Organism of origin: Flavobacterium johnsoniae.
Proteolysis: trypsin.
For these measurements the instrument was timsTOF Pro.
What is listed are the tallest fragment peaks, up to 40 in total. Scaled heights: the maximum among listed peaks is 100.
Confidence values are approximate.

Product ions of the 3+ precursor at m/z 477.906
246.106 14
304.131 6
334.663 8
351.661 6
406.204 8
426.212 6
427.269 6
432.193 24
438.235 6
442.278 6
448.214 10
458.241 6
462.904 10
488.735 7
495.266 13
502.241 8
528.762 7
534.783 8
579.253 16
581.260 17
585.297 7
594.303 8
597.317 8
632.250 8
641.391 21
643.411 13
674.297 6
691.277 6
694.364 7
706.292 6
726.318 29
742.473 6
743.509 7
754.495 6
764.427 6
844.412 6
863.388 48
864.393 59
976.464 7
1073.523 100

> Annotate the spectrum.
246.106  b3+
432.193  y7++
438.235  b5-H2O+
448.214  y4+
488.735  y8++
495.266  int PIHF
579.253  y5+
726.318  y6+
976.464  y8+
1073.523  y9+

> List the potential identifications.
TSGIPIHFMSEGR [firm, 99%]

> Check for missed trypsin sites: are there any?
There are none.

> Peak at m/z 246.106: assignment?
The peak at m/z 246.106 is the ion b3+, which here means the first 3 residues (TSG), charge 1+.

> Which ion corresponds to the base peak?
The ion y9+ gives the peak at m/z 1073.523; it corresponds to the last 9 residues (PIHFMSEGR), charge 1+.